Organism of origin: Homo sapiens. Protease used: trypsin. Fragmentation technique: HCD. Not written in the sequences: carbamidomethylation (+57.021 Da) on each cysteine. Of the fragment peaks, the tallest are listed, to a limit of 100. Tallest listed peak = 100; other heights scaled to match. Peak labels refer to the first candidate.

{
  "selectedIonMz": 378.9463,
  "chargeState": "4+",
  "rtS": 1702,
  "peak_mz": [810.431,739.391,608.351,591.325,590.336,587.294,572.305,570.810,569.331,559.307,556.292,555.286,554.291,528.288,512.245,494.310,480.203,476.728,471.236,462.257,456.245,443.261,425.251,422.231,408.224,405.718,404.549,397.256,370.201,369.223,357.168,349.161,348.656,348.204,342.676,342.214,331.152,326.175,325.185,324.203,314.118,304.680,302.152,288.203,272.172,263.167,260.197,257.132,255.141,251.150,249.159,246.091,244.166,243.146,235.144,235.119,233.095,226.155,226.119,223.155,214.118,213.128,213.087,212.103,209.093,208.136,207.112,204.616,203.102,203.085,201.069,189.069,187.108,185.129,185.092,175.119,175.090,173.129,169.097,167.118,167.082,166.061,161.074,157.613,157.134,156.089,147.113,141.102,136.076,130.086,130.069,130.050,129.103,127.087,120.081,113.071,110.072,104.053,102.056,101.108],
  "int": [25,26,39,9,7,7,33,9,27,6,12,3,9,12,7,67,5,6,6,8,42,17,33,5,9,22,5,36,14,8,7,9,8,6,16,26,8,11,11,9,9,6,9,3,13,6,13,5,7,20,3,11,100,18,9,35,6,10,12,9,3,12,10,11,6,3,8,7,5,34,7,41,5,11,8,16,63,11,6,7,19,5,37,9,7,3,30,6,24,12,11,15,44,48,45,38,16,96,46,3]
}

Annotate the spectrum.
[(101.108, "a1"), (102.056, "imm E"), (104.053, "imm M"), (110.072, "imm H"), (113.071, "b2-18^2"), (129.103, "y1-18"), (130.086, "y1-17"), (147.113, "y1"), (213.128, "b4-18^2"), (226.119, "b2-17"), (243.146, "b2"), (260.197, "y2"), (304.680, "y5^2"), (324.203, "b3-18"), (325.185, "b3-17"), (342.214, "b3"), (348.204, "PHI internal"), (349.161, "NPH internal"), (370.201, "y6^2"), (397.256, "y3"), (405.718, "y7^2"), (425.251, "b4-18"), (443.261, "b4"), (471.236, "y8^2"), (480.203, "MNPH internal"), (494.310, "y4"), (554.291, "b5-18"), (572.305, "b5"), (591.325, "y5-17"), (608.351, "y5"), (739.391, "y6"), (810.431, "y7")]

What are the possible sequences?
KNVTEMAMNPHIK, 99%

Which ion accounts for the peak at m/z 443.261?
m/z 443.261 corresponds to b4, i.e. the first 4 residues (KNVT), charge 1+.

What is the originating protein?
ATP-dependent RNA helicase DDX50 (DDX50, Q9BQ39), residues 400 to 412.

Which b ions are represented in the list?
b2, b3, b4 and b5.